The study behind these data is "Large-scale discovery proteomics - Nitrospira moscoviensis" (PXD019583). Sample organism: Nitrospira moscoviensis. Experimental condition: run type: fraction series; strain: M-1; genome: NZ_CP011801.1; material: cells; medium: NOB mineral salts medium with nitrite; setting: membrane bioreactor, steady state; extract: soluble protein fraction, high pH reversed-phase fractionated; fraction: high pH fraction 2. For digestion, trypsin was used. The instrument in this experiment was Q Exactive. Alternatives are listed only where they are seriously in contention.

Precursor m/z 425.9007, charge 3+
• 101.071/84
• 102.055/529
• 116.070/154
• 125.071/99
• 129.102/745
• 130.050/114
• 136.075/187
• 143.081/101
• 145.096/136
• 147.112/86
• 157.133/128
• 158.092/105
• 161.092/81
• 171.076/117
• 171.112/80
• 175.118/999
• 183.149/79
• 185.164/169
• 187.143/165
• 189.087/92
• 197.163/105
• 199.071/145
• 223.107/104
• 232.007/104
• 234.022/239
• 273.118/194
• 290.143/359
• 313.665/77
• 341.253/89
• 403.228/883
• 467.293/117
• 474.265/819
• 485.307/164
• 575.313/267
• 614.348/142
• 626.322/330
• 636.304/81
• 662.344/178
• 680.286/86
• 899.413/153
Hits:
1. KLVGSESTALDR: confident, 99%
Theoretical neutral mass: 1274.6830 Da
Mass error: -2.2 ppm
Matched intensity: 58%
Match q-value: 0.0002
Protein match: Uncharacterized protein (NITMOv2_4221, A0A0K2GI29)
Position in protein: 87-98
Precursor neutral mass: 1274.680 Da
Stretches of unproven order: K1-V3, G4-S5
Fragment annotation:
• 101.071/84 none
• 102.055/529 imm(E)
• 116.070/154 none
• 125.071/99 none
• 129.102/745 none
• 130.050/114 none
• 136.075/187 none
• 143.081/101 none
• 145.096/136 none
• 147.112/86 none
• 157.133/128 none
• 158.092/105 y_1-NH3
• 161.092/81 int. ST-CO
• 171.076/117 int. ST-H2O
• 171.112/80 none
• 175.118/999 y_1
• 183.149/79 none
• 185.164/169 none
• 187.143/165 none
• 189.087/92 int. ST
• 197.163/105 none
• 199.071/145 none
• 223.107/104 none
• 232.007/104 none
• 234.022/239 none
• 273.118/194 y_2-NH3
• 290.143/359 y_2
• 313.665/77 none
• 341.253/89 b_3
• 403.228/883 y_3
• 467.293/117 b_5-H2O
• 474.265/819 y_4
• 485.307/164 b_5
• 575.313/267 y_5
• 614.348/142 b_6
• 626.322/330 none
• 636.304/81 none
• 662.344/178 y_6
• 680.286/86 none
• 899.413/153 none